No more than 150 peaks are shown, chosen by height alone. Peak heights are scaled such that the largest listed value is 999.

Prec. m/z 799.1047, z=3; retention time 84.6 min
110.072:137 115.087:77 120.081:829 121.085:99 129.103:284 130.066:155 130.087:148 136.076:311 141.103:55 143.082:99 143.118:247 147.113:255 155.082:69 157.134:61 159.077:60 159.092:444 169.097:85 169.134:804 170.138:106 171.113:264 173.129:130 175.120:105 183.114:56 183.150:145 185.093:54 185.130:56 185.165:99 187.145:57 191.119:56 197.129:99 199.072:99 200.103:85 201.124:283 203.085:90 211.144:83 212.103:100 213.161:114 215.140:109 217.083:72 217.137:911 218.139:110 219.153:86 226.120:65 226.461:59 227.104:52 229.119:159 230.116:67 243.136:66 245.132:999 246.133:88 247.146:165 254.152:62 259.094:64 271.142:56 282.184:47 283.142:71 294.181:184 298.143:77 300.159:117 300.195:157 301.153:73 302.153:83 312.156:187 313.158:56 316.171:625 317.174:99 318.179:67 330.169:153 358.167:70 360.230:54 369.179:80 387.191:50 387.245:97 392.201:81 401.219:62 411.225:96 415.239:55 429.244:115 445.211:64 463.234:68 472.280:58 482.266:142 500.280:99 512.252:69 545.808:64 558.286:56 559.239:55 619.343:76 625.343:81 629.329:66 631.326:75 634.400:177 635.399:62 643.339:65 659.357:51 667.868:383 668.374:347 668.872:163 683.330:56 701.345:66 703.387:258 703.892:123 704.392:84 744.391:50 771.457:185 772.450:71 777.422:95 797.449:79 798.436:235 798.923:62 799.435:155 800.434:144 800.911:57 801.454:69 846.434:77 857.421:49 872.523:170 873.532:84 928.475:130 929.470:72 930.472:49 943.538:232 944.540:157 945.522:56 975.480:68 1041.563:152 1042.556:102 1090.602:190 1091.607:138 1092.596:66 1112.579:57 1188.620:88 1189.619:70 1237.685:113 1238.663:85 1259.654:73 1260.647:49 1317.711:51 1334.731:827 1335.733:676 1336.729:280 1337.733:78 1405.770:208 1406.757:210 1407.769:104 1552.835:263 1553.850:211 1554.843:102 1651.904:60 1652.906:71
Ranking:
#1 LMAVESLVFAPFFATHGGLLFK [uncertain, 50%]
#2 LMAVESLVFAPFFATHGGILFK [uncertain, 50%]
These differ only by I and L, which have the same mass.
Neutral mass: 2394.292 Da
Assigned peaks (first sequence): 245.13 [b2+] | 217.14 [a2+] | 120.08 [imm. F] | 1334.73 [y12+] | 1335.73 [y12+ isotope] | 316.17 [b3+] | 667.87 [y12++] | 668.37 [y12++ isotope] | 129.10 [y1-H2O+] | 201.12 [internal SL] | 1336.73 [y12+ 2nd isotope] | 171.11 [internal AV] | 1552.84 [y14+] | 703.39 [y13++] | 147.11 [y1+] | 143.12 [internal AV-CO] | 943.54 [y9+] | 1553.85 [y14+ isotope] | 1405.77 [y13+] | 1090.60 [y10+] | 312.16 [internal ESL-H2O] | 771.46 [y7+] | 294.18 [y2+] | 634.40 [y6+] | 247.15 [internal VF] | 668.87 [y12++ 2nd isotope] | 229.12 [internal VE] | 300.20 [internal SLV] | 944.54 [y9+ isotope] | 330.17 [internal ESL] | 130.09 [y1-NH3+] | 1091.61 [y10+ isotope] | 110.07 [imm. H] | 173.13 [internal SL-CO] | 703.89 [y13++ isotope] | 213.16 [internal LV] | 1237.69 [y11+] | 218.14 [a2+ isotope] | 1554.84 [y14+ 2nd isotope] | 317.17 [b3+ isotope] | 199.07 [internal ES-H2O] | 121.09 [imm. F isotope] | 185.17 [internal LV-CO] | 387.25 [a4+] | 203.09 [internal MA] | 246.13 [b2+ isotope] | 169.10 [internal AP] | 704.39 [y13++ 2nd isotope] | 302.15 [internal MAV] | 392.20 [internal PFF] | 1337.73 [y12+ 3rd isotope] | 619.34 [y11++] | 217.08 [internal ES] | 1652.91 [y15+ isotope] | 463.23 [internal FAPF] | 701.35 [internal PFFATH] | 545.81 [y10++] | 635.40 [y6+ isotope] | 1651.90 [y15+] | 183.11 [internal SL-H2O] | 313.16 [internal ESL-H2O isotope] | 415.24 [b4+] | 141.10 [internal AP-CO] | 360.23 [internal LVF] | 659.36 [y12-NH3++] | 1317.71 [y12-NH3+] | 744.39 [b7+] | 387.19 [internal AVES] | 282.18 [internal SLV-H2O]

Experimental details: The proteins had been digested by trypsin. The fragmentation method was HCD.